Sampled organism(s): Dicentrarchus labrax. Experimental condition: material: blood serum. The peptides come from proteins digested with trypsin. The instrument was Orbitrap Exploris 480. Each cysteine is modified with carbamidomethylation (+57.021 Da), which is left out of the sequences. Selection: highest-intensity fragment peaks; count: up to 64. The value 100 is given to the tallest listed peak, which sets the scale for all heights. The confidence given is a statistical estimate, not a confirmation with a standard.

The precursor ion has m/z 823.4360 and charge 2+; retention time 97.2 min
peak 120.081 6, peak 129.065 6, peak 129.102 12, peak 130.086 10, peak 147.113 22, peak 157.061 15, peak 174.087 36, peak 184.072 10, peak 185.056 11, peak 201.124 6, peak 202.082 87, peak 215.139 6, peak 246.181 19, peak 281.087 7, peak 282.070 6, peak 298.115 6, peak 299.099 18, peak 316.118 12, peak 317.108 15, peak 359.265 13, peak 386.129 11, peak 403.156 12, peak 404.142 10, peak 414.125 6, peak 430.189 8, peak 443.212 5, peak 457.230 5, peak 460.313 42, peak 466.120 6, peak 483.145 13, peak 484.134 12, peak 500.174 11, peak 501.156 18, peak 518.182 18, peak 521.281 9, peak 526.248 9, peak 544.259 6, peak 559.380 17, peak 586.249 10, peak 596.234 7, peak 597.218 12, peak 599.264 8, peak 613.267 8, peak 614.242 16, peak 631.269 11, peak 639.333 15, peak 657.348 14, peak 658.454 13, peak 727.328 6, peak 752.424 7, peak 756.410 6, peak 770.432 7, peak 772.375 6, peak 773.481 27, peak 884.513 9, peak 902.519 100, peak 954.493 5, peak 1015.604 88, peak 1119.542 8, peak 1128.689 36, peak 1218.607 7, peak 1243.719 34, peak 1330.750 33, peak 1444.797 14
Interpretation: NSNSDLIEDVVTLVK [almost certain]
Modifications: none; Chemical formula: C70H120N18O27; Calculated mass: 1644.8570 Da; Precursor mass error: +0.3 ppm; Matched intensity: 77%; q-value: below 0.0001; Taxon: Dicentrarchus labrax; Precursor neutral mass: 1644.857 Da; Order not fixed by the main ion series: N1-S2
Ions assigned:
| m/z | ion |
|---|---|
| 147.11 | y1+ |
| 246.18 | y2+ |
| 359.27 | y3+ |
| 460.31 | y4+ |
| 559.38 | y5+ |
| 658.45 | y6+ |
| 773.48 | y7+ |
| 902.52 | y8+ |
| 1015.60 | y9+ |
| 1128.69 | y10+ |
| 1243.72 | y11+ |
| 1330.75 | y12+ |
| 1444.80 | y13+ |
| 202.08 | b2+ |
| 403.16 | b4+ |
| 518.18 | b5+ |
| 631.27 | b6+ |
| 129.10 | y1-H2O+ |
| 130.09 | y1-NH3+ |
| 884.51 | y8-H2O+ |
| 184.07 | b2-H2O+ |
| 185.06 | b2-NH3+ |
| 298.12 | b3-H2O+ |
| 299.10 | b3-NH3+ |
| 386.13 | b4-NH3+ |
| 500.17 | b5-H2O+ |
| 501.16 | b5-NH3+ |
| 614.24 | b6-NH3+ |
| 727.33 | b7-NH3+ |
| 174.09 | a2+ |
| 201.12 | internal VT |
| 215.14 | internal TL |
| 317.11 | internal NSD |
| 404.14 | internal SNSD |
| 443.21 | internal EDVV |
| 457.23 | internal IEDV |